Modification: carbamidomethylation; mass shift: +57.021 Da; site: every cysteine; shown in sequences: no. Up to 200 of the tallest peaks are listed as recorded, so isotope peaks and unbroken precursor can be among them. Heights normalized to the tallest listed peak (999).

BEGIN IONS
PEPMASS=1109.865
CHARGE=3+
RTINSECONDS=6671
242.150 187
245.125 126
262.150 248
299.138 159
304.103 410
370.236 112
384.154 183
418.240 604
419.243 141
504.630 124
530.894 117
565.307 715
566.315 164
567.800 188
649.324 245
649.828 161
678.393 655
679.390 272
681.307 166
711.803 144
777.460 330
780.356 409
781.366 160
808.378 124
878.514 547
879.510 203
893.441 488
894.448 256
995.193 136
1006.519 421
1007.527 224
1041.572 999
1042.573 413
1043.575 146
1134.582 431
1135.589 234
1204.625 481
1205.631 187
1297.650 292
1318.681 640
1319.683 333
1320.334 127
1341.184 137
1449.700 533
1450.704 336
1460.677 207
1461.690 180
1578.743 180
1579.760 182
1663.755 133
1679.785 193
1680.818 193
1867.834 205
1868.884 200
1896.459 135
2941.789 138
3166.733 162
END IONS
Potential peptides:
* NVDAHSGVLLQYYGMTEMNYYTVLFGVSR, probability 99%
Mods: none | Elemental formula: C150H223N37O45S2 | Calculated monoisotopic mass: 3326.5740 Da | Explained intensity: 81% | Source protein: Citrate synthase, mitochondrial (CS, O75390) | Organism: Homo sapiens | Precursor neutral mass: 3326.573 Da | Cleavage: one end was not made by the enzyme | Order taken from the database: N1-G7, G14-M15, G26-V27, S28-R29
Matched peaks: 262.150 y2, 418.240 y4, 565.307 y5, 678.393 y6, 777.460 y7, 878.514 y8, 1041.572 y9, 1204.625 y10, 1318.681 y11, 1449.700 y12, 1578.743 y13, 1679.785 y14, 1867.834 y16, 681.307 b7, 780.356 b8, 893.441 b9, 1006.519 b10, 1134.582 b11, 567.800 b11^2, 1297.650 b12, 649.324 b12^2, 245.125 y2-17, 242.150 LQ internal, 384.154 YYG internal, 419.243 y4 13C, 566.315 y5 13C, 649.828 b12^2 13C, 679.390 y6 13C, 781.366 b8 13C, 879.510 y8 13C, 894.448 b9 13C, 1007.527 b10 13C, 1042.573 y9 13C, 1043.575 y9 13C2, 1135.589 b11 13C, 1205.631 y10 13C, 1319.683 y11 13C, 1450.704 y12 13C, 1579.760 y13 13C

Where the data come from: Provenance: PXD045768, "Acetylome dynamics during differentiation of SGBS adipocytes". Biological source: Homo sapiens. Sample details: strain: SGBS; material: differentiating adipocytes (cells); treatment: adipogenic differentiation; extract: acetyl-lysine immunoaffinity enriched peptides. The proteins underwent trypsin digestion. Note that the instrument was Q Exactive HF.